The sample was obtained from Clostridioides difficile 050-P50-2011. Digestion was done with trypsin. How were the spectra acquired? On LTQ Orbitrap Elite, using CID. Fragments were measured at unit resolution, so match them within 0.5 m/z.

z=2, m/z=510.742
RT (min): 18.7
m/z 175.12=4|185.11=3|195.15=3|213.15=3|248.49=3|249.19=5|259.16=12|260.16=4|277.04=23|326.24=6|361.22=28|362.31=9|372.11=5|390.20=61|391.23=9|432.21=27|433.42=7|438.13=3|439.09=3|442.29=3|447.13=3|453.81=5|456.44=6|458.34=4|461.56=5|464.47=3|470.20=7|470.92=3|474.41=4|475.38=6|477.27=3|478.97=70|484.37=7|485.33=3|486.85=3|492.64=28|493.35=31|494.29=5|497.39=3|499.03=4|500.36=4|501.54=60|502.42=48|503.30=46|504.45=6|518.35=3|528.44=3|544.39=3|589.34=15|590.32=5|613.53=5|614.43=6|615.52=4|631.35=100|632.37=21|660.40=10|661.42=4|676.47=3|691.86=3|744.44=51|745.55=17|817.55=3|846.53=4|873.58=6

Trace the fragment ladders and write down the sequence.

With a charge of 2+, the precursor at m/z 510.742 amounts to 1019.469 Da as a neutral molecule.

y-ion series, C-terminus onward, starting at 19.018 (water plus a proton):
y1 175.12: +156.10 = R
y(n) 361.22: +186.10 = a gap, perhaps W, or A + D, or E + G, or S + V
y(n) 432.21: +70.99 = A
y(n) 503.30: +71.09 = A
y(n) 631.35: +128.05 = K/Q
y(n) 744.44: +113.09 = L/I
y(n) 873.58: +129.14 = E
Interval from the last y ion to the full peptide (MH+): 146.90 = perhaps F, or M(+15.99)

We read the b series from the N-terminus, starting from a proton (1.007):
b2 277.04: +276.03 = a gap, perhaps E + F, or E + M(+15.99), or L/I + Y
b3 390.20: +113.16 = L/I
b4 518.35: +128.15 = K/Q
b5 589.34: +70.99 = A
b6 660.40: +71.06 = A
b(n) 846.53: +186.13 = a gap, perhaps W, or A + D, or E + G, or S + V
End of the b ladder to MH+ - H2O: 155.94 = R

Combined: [gap 146.90]EL(K/Q)AA[gap 186.13]R. These steps give only the mass of each gap. I and L are not distinguished.

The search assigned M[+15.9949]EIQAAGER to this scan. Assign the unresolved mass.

M[+15.9949] weighs 147.035, for the gap of 146.90.
GE weighs 186.064, for the gap of 186.13.
Calculated mass 1019.471 Da; observed 1019.469 Da.

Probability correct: 0.99
Peak labels: {"y1": 175.12, "a2": 249.19, "b2-H2O": 259.16, "b2": 277.04, "y3": 361.22, "b3-H2O": 372.11, "b3": 390.20, "b3 13C": 391.23, "y4": 432.21, "precursor-H2O++": 501.54, "y5": 503.30, "y5 13C": 504.45, "b4": 518.35, "b5": 589.34, "b5 13C": 590.32, "y6": 631.35, "y6 13C": 632.37, "b6": 660.40, "b6 13C": 661.42, "y7": 744.44, "y7 13C": 745.55, "b8": 846.53, "y8": 873.58}